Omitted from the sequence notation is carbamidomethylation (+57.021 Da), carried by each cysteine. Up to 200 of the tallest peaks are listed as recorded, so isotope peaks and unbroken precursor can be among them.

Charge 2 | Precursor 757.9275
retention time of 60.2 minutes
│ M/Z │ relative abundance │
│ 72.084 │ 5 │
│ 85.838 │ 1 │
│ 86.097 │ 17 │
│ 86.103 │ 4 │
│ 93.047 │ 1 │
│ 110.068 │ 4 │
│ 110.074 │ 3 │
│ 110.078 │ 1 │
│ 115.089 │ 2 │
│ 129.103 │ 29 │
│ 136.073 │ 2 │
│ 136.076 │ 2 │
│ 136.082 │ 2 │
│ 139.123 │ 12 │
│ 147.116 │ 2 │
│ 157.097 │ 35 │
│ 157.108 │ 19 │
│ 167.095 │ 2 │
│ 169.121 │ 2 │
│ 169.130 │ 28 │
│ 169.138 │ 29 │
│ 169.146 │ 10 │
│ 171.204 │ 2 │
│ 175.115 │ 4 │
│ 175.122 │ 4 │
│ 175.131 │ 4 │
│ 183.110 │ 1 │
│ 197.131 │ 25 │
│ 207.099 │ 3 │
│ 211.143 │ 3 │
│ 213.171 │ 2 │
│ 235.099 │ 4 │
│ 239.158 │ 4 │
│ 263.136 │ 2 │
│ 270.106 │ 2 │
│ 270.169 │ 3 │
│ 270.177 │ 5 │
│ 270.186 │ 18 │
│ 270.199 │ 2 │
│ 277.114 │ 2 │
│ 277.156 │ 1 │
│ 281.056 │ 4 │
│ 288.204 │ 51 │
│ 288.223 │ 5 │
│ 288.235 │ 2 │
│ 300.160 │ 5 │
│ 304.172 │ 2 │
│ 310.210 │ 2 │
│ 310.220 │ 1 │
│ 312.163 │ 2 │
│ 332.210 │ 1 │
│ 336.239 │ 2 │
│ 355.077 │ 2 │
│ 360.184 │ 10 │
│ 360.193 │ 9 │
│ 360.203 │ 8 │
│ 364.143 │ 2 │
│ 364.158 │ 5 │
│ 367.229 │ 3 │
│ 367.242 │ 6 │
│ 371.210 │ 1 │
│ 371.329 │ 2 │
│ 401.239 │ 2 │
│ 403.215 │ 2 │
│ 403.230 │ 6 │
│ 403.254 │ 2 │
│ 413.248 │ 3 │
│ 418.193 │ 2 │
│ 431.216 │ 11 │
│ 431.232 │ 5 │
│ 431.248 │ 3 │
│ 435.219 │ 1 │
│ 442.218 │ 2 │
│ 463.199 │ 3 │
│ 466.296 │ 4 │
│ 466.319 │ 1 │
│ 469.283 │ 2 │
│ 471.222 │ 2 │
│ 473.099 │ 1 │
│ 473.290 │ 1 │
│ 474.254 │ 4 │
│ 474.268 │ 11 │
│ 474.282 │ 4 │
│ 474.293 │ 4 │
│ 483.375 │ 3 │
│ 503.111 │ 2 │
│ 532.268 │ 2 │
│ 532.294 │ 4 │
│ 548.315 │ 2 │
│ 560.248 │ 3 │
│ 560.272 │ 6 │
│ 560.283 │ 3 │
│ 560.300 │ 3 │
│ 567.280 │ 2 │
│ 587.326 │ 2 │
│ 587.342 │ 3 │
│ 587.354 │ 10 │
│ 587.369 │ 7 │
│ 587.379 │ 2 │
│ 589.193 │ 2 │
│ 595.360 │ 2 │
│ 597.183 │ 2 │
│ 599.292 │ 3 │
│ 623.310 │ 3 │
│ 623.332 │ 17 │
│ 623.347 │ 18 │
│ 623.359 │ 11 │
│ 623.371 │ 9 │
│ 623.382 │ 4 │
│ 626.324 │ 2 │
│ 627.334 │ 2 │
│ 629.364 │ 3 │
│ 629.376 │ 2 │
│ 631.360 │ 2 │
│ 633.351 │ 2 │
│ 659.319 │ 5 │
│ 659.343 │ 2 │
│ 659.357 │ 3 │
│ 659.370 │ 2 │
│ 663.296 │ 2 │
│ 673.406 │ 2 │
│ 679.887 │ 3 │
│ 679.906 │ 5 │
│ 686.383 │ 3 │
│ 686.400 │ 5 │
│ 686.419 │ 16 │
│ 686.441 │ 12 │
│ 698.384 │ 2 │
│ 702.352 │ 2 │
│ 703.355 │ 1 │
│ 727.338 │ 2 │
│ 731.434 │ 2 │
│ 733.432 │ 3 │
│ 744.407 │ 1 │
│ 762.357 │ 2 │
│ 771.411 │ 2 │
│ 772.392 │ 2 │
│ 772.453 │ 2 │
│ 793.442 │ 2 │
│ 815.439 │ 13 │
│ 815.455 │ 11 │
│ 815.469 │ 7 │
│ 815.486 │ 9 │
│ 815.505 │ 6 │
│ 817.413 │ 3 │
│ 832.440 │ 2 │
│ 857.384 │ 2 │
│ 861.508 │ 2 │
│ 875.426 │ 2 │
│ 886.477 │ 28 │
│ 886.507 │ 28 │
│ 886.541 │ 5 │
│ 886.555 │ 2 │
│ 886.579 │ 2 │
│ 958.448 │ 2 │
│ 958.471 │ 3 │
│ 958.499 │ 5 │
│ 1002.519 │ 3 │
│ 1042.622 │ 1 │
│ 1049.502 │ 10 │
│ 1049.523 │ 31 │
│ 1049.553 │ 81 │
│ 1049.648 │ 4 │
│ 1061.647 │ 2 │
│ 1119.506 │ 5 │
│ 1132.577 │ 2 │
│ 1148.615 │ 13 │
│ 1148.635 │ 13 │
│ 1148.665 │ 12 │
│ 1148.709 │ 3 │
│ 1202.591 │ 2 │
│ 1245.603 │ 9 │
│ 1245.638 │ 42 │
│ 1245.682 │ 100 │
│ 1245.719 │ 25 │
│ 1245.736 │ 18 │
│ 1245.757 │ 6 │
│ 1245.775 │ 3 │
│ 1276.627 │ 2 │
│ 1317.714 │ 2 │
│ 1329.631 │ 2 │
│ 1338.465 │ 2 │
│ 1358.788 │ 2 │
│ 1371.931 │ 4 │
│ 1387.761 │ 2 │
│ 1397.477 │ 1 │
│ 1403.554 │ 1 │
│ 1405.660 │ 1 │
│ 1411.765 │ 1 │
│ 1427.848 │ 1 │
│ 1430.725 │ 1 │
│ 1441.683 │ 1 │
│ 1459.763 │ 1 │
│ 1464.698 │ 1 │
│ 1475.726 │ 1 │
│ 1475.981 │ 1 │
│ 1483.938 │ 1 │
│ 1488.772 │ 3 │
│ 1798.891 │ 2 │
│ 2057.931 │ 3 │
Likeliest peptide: [Carbamyl]-LLPVYAEVLADLR
Est. probability: 85%
Other candidates: nothing close
Chemical formula: C70H115N17O20 | Theoretical neutral mass: 1513.8504 Da | Mass error: -6.6 ppm | Matched intensity: 39% | Bond coverage: 12 of 12 | Protein's organism: Streptomyces globisporus | Measured neutral mass: 1513.840 Da | Residues whose order the peaks leave open: none
Peaks accounted for: {"175.12": "y1", "288.20": "y2", "403.23": "y3", "474.27": "y4", "587.35": "y5", "686.42": "y6", "815.47": "y7", "886.51": "y8", "1049.55": "y9", "1148.64": "y10", "1245.68": "y11", "623.35": "y11++", "1358.79": "y12", "679.89": "y12++", "157.10": "b1", "270.18": "b2", "367.23": "b3", "466.30": "b4", "629.36": "b5", "157.11": "y1-H2O", "129.10": "a1", "211.14": "internal LP", "310.21": "internal LPV", "360.19": "internal PVY", "431.23": "internal PVYA", "560.27": "internal PVYAE", "659.34": "internal PVYAEV", "86.10": "immonium L/I", "136.08": "immonium Y"}

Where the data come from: The sample was sourced from Streptomyces globisporus. Sample conditions: material: mycelium; setting: rhizosphere isolate of wild medicinal plants; medium: ISP-4 broth; time: 3 days growth; extract: intracellular proteins, tryptic digest. Peptides were produced with trypsin as the protease. The experiment used TripleTOF 5600 as its mass spectrometer.